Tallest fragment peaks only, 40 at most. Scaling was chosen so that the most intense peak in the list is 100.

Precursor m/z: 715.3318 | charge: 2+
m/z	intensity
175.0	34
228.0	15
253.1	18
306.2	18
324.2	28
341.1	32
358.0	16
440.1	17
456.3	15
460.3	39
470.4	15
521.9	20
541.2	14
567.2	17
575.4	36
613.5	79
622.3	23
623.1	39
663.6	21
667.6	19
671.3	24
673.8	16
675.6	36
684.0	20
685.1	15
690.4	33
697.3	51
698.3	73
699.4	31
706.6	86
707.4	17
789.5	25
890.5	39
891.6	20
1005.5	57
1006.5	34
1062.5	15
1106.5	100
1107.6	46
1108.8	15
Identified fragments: y1 = 175.0, y4 = 460.3, y5 = 575.4, y6 = 690.4, y7 = 789.5, y8 = 890.5, y9 = 1005.5, y10 = 1106.5, y11 2+ = 622.3, b3 = 324.2, b3-H2O = 306.2, precursor-H2O 2+ = 706.6, y8 isotope = 891.6, y9 isotope = 1006.5, y10 isotope = 1107.6
Leading candidate: ADHTDTVDDLTAR
Estimated probability: 99%
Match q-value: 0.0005; Precursor neutral mass: 1428.649 Da; Residues whose order the peaks leave open: A1-D2, L10-A12

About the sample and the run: Conditions of this sample: organism: enrichment culture (Acetobacterium wieringae and Comamonas sp.); material: cells; medium: H2/bicarbonate minimal medium; treatment: no isoprene; time: 10 days. Protein cleavage by trypsin. Spectra from Orbitrap Fusion Lumos, fragmentation method HCD. Fragment m/z values are accurate only to about 0.5.